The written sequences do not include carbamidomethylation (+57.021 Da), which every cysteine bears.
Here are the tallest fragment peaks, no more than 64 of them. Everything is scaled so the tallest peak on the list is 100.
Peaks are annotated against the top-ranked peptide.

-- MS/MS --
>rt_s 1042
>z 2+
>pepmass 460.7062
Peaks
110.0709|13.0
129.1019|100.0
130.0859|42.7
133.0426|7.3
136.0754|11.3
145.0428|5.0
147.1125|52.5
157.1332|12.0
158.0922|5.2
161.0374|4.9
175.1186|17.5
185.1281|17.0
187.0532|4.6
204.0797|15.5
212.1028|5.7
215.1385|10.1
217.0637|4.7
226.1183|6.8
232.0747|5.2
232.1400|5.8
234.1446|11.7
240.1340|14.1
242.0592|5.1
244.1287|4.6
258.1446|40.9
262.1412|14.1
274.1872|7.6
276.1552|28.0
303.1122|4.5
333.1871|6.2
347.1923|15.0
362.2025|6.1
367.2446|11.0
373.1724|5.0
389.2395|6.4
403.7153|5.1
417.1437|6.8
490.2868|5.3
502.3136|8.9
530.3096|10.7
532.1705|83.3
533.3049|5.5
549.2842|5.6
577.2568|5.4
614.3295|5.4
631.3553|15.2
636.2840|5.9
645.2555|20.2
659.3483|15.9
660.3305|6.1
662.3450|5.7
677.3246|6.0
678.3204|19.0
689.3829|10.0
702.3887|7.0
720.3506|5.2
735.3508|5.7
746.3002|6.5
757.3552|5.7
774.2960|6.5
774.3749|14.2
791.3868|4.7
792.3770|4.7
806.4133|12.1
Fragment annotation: 129.1019 y1-H2O | 130.0859 y1-NH3 | 147.1125 y1 | 217.0637 b2-H2O | 258.1446 y2-H2O | 276.1552 y2 | 389.2395 y3 | 417.1437 b4 | 532.1705 b5 | 645.2555 b6 | 746.3002 a7 | 774.2960 b7
Leading candidate: M[Oxidation]SAE[Dehydrated]DIEK [35%]; M[Oxidation]S[Dehydrated]AEDIEK [30%]; M[Oxidation]SAED[Dehydrated]IEK [20%]
The peaks do not settle the modification site.
Neutral mass: 919.398 Da

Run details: Source species: Homo sapiens. Experimental condition: strain: HEK293T; material: cells; genotype: overexpression of Flag-tagged Amuc_2172; treatment: bait: Flag-Amuc_2172; extract: anti-Flag immunoprecipitation. The proteins had been digested by trypsin. Acquired on Orbitrap Fusion Lumos with HCD.